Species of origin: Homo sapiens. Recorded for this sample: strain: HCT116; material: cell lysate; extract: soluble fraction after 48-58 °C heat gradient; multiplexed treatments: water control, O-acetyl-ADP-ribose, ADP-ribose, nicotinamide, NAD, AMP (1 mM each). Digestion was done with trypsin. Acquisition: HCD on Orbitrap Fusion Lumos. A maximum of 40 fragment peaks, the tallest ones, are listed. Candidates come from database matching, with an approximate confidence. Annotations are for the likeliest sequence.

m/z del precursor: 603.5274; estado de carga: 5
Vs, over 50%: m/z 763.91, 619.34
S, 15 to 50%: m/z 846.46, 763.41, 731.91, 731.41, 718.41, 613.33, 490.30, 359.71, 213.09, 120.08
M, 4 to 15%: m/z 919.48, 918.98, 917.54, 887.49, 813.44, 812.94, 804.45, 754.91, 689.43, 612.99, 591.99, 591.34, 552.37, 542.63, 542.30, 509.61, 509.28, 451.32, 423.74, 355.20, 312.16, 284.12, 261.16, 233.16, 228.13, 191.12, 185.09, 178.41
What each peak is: b4 at 619.34; y10^2+ 13C at 763.91; y10^2+ at 763.41; b6 at 846.46; internal-PD at 213.09; b5 at 718.41; y10-CH4SO^2+ 13C at 731.91; y10-CH4SO^2+ at 731.41; y13^3+ 13C at 613.33; F immonium at 120.08; b3 at 490.30; internal-PDV at 312.16; y10^3+ 13C at 509.61; y2 at 552.37; y13^2+ 13C at 919.48; y10^3+ at 509.28; y1 at 451.32; y3 at 689.43; y13^3+ at 612.99; y5 at 917.54; y11^2+ 13C at 813.44; internal-VQ at 228.13; internal-APD at 284.12; y4 at 804.45; internal-IF-CO at 233.16; y13^2+ at 918.98; internal-IF at 261.16; y11^2+ at 812.94; internal-PD-CO at 185.09; a4 at 591.34; y11^3+ at 542.30
Interpretation: (+304.21)-GGAEVQIFAPDVPQM(+15.99)HVIDHTK(+304.21)
Est. probability: 0.99
Could also be: none
PTMs: a TMTpro tag on the N-terminus, oxidation on M15 and a TMTpro tag on K22
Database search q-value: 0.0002
From protein: Glutamine amidotransferase-like class 1 domain-containing protein 3, mitochondrial (GATD3, P0DPI2)
Position in protein: 73-94
Species: Homo sapiens
Precursor neutral mass: 3012.601 Da
Order not fixed by the main ion series: G1-A3, I7-A9, P10-D11, P13-V17